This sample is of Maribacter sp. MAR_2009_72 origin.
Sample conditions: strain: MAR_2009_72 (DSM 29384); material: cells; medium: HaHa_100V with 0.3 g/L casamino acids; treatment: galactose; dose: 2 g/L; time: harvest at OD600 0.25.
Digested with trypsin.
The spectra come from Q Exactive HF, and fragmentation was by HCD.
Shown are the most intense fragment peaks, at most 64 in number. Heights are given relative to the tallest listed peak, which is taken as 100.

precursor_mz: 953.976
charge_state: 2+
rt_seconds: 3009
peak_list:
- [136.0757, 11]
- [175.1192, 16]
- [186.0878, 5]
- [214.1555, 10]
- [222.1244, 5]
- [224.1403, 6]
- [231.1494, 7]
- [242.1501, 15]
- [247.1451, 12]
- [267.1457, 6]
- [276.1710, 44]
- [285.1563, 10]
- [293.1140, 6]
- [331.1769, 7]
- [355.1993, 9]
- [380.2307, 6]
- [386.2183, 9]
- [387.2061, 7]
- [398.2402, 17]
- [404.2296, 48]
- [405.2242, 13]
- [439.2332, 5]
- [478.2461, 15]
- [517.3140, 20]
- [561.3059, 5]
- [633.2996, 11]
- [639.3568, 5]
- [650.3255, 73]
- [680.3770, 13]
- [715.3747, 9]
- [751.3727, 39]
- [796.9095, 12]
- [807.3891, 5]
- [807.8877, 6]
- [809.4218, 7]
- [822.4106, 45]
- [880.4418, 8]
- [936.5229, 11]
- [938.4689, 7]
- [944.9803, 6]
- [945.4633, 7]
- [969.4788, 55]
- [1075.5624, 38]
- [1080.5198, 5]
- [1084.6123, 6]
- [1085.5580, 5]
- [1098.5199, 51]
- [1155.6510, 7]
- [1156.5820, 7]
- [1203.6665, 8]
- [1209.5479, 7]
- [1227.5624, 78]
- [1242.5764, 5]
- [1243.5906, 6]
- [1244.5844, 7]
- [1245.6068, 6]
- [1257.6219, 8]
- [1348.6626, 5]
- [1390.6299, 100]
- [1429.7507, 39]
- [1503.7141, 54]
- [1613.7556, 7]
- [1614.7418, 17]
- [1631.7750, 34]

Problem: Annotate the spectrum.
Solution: 175.12 [y1 +R], 439.23 [y3 +TY], 650.33 [y5 +PN], 751.37 [y6 +T], 822.41 [y7 +A], 969.48 [y8 +F], 1098.52 [y9 +E], 1227.56 [y10 +E], 1390.63 [y11 +Y], 1503.71 [y12 +L], 1631.78 [y13 +Q], 880.44 [y14^2 +K], 276.17 [b2 +FK], 404.23 [b3 +Q], 517.31 [b4 +L], 680.38 [b5 +Y], 809.42 [b6 +E], 938.47 [b7 +E], 1257.62 [b10 +FAT], 633.30 [y5-NH3], 1080.52 [y9-H2O], 1209.55 [y10-H2O], 1613.76 [y13-H2O], 1614.74 [y13-NH3], 807.39 [y13-H2O^2], 386.22 [b3-H2O], 387.21 [b3-NH3], 945.46 [p-NH3^2], 214.16 [internal-QL-CO], 242.15 [internal-QL], 293.11 [internal-YE], 136.08 [Y immonium], 807.89 [y13-H2O^2 iso1]

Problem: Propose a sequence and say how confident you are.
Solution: FKQLYEEFATPNTYR
Assignment confidence: 0.90
Other contenders: n/a

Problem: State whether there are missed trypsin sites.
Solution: 1 skipped, after K2.

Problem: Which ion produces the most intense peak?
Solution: The signal at m/z 1390.6299 is annotated y11: the last 11 residues (YEEFATPNTYR), charge 1+.

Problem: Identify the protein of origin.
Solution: Aminopeptidase (CJ263_13900, A0A223V8L1, Maribacter cobaltidurans), residues 39 to 53 (other genes whose proteins hold it: 1).